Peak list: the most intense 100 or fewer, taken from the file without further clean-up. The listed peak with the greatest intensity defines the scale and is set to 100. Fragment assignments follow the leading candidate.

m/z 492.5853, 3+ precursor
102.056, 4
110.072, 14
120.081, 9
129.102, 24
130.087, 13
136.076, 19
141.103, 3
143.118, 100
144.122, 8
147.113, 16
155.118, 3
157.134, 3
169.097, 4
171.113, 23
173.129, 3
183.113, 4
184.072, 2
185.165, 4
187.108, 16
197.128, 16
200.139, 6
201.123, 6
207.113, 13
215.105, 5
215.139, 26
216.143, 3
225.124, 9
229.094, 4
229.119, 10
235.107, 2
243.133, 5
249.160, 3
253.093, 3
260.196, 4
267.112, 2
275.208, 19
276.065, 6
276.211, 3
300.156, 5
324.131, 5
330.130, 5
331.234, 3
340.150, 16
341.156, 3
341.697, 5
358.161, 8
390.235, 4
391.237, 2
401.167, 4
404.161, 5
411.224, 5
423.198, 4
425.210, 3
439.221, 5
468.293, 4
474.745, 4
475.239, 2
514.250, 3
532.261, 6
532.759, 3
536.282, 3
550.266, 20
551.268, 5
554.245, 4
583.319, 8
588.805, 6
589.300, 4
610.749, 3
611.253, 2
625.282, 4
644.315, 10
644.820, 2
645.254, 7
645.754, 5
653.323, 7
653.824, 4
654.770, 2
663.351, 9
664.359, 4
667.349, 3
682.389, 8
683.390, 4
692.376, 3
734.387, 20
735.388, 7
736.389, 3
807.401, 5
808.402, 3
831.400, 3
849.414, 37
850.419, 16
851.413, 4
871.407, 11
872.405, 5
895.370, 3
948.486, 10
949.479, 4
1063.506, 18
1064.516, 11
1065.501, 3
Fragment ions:
143.118	a2
849.414	y7
215.139	internal EL-CO
129.102	y1-H2O
171.113	b2
550.266	y4
734.387	y6
275.208	y2
1063.506	y9
340.150	internal ELD-H2O
850.419	y7 13C
147.113	y1
187.108	y3-NH3^2
130.087	y1-NH3
1064.516	y9 13C
229.119	internal VE
948.486	y8
644.315	y11-H2O^2
225.124	internal EL-H2O
663.351	y5
358.161	internal ELD
144.122	a2 13C
653.323	y11^2
735.388	y6 13C
201.123	internal VE-CO
588.805	y10^2
532.261	y9^2
276.065	internal C[Carbamidomethyl]D
243.133	internal EL
215.105	internal DV
330.130	internal DVD
300.156	b3
404.161	internal C[Carbamidomethyl]DK
551.268	y4 13C
474.745	y8^2
390.235	y3
664.359	y5 13C
653.824	y11^2 13C
102.056	immonium E
401.167	internal DVDA
532.759	y9^2 13C
341.156	internal ELD-H2O 13C
831.400	y7-H2O
216.143	internal EL-CO 13C
425.210	y7^2
736.389	y6 13C2
276.211	y2 13C
644.820	y11-H2O^2 13C
391.237	y3 13C
Interpretation: AVELDVDAIC[Carbamidomethyl]DKK
Assignment confidence: firm
Elemental formula: C62H106N16O23S
Precursor mass error: +0.2 ppm
Matched intensity: 69%
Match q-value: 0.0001
Protein: Carbamoyl phosphate synthase large chain (carB, O25577)
Residues: 761-773
Organism: Helicobacter pylori
Precursor neutral mass: 1474.734 Da
Order not fixed by the main ion series: A1-V2

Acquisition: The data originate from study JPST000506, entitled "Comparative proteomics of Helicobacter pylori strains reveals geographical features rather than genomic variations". Conditions of this sample: organism: Helicobacter pylori. The digesting enzyme was trypsin.